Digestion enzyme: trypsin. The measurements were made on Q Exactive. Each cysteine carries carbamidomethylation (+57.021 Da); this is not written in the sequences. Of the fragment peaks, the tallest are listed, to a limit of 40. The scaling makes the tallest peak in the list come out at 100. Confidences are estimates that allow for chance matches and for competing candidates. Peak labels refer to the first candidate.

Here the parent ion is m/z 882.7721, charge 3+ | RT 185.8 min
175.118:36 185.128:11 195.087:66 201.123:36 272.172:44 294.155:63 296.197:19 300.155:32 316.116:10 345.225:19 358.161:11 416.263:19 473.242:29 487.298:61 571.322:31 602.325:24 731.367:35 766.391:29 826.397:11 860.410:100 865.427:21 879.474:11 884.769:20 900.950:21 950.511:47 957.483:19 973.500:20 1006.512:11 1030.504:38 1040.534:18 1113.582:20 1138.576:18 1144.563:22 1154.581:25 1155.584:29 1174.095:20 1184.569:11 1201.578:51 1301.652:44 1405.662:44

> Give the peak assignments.
175.118,y1
185.128,internal IA
195.087,b2
294.155,b3
300.155,internal DIA
316.116,internal EDA
345.225,y3
416.263,y4
473.242,internal PFLD
487.298,y5
602.325,y6
731.367,y7
766.391,b7
860.410,y8
879.474,b8
950.511,b9
973.500,y9
1030.504,y10
1113.582,b10
1144.563,y11
1184.569,y12-17
1201.578,y12
1405.662,y14

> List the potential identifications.
GHVPFLDIAYQGFGNGIEEDAAAVR
How sure: almost certain
Could also be: none in contention

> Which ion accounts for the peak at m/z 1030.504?
Peak at m/z 1030.504, assigned y10: the last 10 residues (GIEEDAAAVR), charge 1+.

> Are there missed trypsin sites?
No missed sites.

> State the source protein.
Aspartate aminotransferase (aspC, P72173), residues 207 to 231.

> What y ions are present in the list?
y1, y3, y4, y5, y6, y7, y8, y9, y10, y11, y12 and y14.